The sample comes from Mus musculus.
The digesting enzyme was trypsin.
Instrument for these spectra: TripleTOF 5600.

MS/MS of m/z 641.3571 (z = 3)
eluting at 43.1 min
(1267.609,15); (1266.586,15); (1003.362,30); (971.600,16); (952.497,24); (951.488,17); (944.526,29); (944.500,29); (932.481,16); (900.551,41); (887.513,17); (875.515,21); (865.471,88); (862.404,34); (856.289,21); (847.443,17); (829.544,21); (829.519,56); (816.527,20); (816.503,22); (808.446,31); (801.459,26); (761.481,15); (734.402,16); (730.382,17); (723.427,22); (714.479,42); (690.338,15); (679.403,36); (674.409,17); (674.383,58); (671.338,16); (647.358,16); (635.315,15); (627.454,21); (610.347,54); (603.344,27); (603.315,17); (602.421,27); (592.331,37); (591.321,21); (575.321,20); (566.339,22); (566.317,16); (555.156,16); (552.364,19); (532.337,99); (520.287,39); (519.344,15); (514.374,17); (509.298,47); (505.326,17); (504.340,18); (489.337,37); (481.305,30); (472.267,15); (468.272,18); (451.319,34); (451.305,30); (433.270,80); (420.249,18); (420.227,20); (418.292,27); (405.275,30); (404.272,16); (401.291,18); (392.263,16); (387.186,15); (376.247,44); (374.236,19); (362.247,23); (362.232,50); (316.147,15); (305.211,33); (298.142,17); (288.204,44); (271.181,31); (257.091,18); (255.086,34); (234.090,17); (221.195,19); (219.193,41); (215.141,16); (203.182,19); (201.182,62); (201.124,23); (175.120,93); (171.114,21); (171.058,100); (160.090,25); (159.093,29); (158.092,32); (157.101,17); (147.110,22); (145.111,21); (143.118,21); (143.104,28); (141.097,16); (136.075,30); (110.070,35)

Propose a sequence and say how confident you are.
[iTRAQ8plex]-GAVFEGLGNVASVELR (near certain)

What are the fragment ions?
b3 = 532.337; y1 = 175.120; b6 = 865.471; b2 = 433.270; y6 = 674.383; b1 = 362.232; y2 = 288.204; b4 = 679.403; whole tag = 305.211; y1-NH3 = 158.092; b5 = 808.446; y2-NH3 = 271.181; a2 = 405.275; y9 = 944.526; y5 = 603.344; a3 = 504.340; internal-SVE-H2O = 298.142; internal-ASVE = 387.186; internal-SVE = 316.147

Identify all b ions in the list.
b1, b2, b3, b4, b5 and b6.